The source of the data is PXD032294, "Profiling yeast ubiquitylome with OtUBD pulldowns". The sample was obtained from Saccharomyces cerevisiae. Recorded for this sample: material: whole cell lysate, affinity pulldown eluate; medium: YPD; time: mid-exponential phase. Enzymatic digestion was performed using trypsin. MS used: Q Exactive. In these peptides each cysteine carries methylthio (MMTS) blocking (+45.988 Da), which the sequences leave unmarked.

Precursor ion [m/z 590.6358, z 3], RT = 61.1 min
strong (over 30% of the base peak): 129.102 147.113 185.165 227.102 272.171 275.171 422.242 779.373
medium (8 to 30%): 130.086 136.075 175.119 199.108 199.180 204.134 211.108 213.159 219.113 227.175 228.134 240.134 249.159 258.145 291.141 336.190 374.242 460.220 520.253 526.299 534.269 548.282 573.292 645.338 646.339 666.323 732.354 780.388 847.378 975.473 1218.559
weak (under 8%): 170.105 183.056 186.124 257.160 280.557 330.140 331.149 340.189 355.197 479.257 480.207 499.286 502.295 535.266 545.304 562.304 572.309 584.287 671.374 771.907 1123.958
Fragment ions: 147.113 (y1 +K); 275.171 (y2 +Q); 374.242 (y3 +V); 502.295 (y4 +Q); 732.354 (y6 +DD); 847.378 (y7 +D); 975.473 (y8 +K); 1218.559 (y10 +NE); 666.323 (y11^2 +L); 779.373 (y13^2 +PE); 213.159 (b2 +LV); 129.102 (y1-H2O); 130.086 (y1-NH3); 257.160 (y2-H2O); 258.145 (y2-NH3); 185.165 (a2); 340.189 (int. PEL)
Sequence: LVPELNEKDDDQVQK
Reliability: 99%
Mods: none
Chemical formula: C75H124N20O29
Backbone bonds with an ion: 10 of 14
Protein: Ubiquitin-like-specific protease 1 (ULP1, Q02724)
Residues: 403-417
Observed mass: 1768.886 Da
Order not fixed by the main ion series: L1-V2, P3-E4, N6-E7